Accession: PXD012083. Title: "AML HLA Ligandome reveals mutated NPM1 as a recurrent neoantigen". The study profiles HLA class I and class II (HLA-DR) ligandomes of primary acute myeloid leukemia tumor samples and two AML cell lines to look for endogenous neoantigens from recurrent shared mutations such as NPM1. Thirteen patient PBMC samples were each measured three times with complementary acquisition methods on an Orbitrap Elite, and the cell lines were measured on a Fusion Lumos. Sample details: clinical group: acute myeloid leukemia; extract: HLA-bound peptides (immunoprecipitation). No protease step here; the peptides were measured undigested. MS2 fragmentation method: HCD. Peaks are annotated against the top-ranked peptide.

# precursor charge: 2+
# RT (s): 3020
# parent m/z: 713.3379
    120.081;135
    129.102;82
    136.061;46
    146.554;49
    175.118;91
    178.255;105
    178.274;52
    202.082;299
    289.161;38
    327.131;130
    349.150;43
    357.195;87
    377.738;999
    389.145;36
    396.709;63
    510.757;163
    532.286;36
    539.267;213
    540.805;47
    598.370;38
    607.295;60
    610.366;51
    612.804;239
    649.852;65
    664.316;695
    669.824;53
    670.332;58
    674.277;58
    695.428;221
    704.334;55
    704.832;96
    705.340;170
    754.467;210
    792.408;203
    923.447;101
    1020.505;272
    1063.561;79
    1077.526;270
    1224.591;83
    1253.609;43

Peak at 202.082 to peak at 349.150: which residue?
gap=147.068; residue=phenylalanine (F); residue mass=147.068

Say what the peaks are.
175.118 (y1); 289.161 (y3); 607.295 (y6); 664.316 (y7); 792.408 (y8); 396.709 (y8++); 923.447 (y9); 1020.505 (y10); 510.757 (y10++); 1077.526 (y11); 539.267 (y11++); 1224.591 (y12); 612.804 (y12++); 669.824 (y13++); 202.082 (b2); 349.150 (b3); 389.145 (b4-NH3); 704.334 (precursor-H2O++); 704.832 (precursor-NH3++); 357.195 (int(PMK)); 120.081 (imm F)

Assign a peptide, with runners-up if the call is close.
{"SNFGPMKGGNFGGR": "high"}